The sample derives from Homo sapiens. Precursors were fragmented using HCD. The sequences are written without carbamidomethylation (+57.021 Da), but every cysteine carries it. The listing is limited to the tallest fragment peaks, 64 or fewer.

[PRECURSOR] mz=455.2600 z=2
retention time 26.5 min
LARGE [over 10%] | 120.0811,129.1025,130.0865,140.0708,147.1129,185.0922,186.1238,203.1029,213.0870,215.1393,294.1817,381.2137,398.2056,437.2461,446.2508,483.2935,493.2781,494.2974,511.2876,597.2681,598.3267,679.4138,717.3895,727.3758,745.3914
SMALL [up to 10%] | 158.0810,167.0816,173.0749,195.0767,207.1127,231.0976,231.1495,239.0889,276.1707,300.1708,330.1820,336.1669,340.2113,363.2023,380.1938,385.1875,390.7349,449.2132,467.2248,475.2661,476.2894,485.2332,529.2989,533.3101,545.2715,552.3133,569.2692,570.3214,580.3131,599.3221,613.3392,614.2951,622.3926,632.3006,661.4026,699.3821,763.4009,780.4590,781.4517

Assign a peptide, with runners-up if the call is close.
ETGKISFK [strong]

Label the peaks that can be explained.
[(147.1129, "y1"), (294.1817, "y2"), (381.2137, "y3"), (494.2974, "y4"), (622.3926, "y5"), (679.4138, "y6"), (340.2113, "y6²⁺"), (780.4590, "y7"), (390.7349, "y7²⁺"), (231.0976, "b2"), (529.2989, "b5"), (763.4009, "b7"), (129.1025, "y1-H2O"), (130.0865, "y1-NH3"), (276.1707, "y2-H2O"), (363.2023, "y3-H2O"), (476.2894, "y4-H2O"), (661.4026, "y6-H2O"), (213.0870, "b2-H2O"), (398.2056, "b4-H2O"), (511.2876, "b5-H2O"), (745.3914, "b7-H2O"), (203.1029, "a2"), (446.2508, "p-H2O²⁺"), (186.1238, "internal GK"), (120.0811, "imm(F)")]

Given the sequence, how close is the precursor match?
By calculation the m/z is 455.2556, which means an error of +9.6 ppm.